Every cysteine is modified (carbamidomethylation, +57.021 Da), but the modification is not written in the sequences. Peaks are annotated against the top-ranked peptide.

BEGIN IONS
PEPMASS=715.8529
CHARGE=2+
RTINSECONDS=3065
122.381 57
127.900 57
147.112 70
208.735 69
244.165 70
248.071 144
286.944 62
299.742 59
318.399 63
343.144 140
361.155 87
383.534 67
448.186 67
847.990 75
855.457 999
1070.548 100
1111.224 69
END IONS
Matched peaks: 147.11 = y1 | 244.17 = y2 | 855.46 = y9 | 1070.55 = y11 | 248.07 = b2 | 361.16 = b3 | 448.19 = b4 | 343.14 = b3-H2O
Interpretation: CSLSQPGPSVSSPK (prob. 0.90)
Molecular formula: C59H99N17O22S
Mass error: +2.9 ppm
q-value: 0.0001
From protein: Nesprin-1 (Syne1, Q6ZWR6)
Taxon: Mus musculus
Neutral mass: 1429.691 Da
Stretches of unproven order: C1-S2, P6-S12

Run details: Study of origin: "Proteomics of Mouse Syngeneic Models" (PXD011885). Sample origin: Mus musculus. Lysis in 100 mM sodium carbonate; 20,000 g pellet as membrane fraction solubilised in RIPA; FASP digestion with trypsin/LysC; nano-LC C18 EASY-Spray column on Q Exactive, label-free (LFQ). The sample: strain: 4T1; tumor type: breast cancer; extract: membrane-enriched fraction. The proteins underwent trypsin digestion. Acquisition details: instrument Q Exactive, fragmentation HCD.